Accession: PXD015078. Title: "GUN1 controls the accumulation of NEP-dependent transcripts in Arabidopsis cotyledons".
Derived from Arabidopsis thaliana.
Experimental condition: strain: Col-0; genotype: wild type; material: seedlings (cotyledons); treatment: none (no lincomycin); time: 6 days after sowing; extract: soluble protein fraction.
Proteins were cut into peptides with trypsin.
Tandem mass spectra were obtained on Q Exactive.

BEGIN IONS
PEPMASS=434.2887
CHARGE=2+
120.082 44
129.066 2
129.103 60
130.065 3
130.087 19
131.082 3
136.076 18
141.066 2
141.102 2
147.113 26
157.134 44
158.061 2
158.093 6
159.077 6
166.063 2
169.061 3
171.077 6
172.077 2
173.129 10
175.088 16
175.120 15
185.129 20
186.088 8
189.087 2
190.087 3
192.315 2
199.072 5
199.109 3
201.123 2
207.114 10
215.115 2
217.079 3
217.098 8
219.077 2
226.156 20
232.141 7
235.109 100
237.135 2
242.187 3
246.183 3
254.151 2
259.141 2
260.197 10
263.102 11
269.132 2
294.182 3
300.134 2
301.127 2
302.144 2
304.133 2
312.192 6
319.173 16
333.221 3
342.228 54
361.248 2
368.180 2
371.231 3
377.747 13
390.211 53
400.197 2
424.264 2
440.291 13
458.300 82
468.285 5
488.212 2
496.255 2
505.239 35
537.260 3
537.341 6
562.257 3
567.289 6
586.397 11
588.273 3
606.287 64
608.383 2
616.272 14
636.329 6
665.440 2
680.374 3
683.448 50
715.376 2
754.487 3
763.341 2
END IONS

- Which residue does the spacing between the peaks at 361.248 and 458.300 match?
  The step is 97.052; proline (P) has residue mass 97.053 and matches it.

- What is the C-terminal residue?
  Lysine, symbol K.

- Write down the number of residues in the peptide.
  Number of residues: 8.

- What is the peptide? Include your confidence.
  LAPKPTLK
Assignment confidence: 99%

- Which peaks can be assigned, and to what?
    129.103 y1-18
  130.087 y1-17
  147.113 y1
  157.134 a2
  185.129 b2
  242.187 y2-18
  260.197 y2
  294.182 int PTL-18
  312.192 int PTL
  333.221 y6-18^2+
  342.228 y6^2+
  361.248 y3
  377.747 y7^2+
  440.291 y4-18
  458.300 y4
  537.341 int PKPTL
  586.397 y5
  608.383 b6
  665.440 y6-18
  683.448 y6
  754.487 y7

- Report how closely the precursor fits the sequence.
  From the calculated m/z, 434.2867, an error of +4.5 ppm follows.

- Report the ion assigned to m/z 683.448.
  m/z 683.448 is y6: the last 6 residues (PKPTLK), charge 1+.

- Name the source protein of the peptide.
  Glucose-6-phosphate isomerase 1, chloroplastic (PGI1, Q8H103), residues 145 to 152; the same sequence is also encoded elsewhere (other genes: 2).

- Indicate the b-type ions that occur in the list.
  b2 and b6.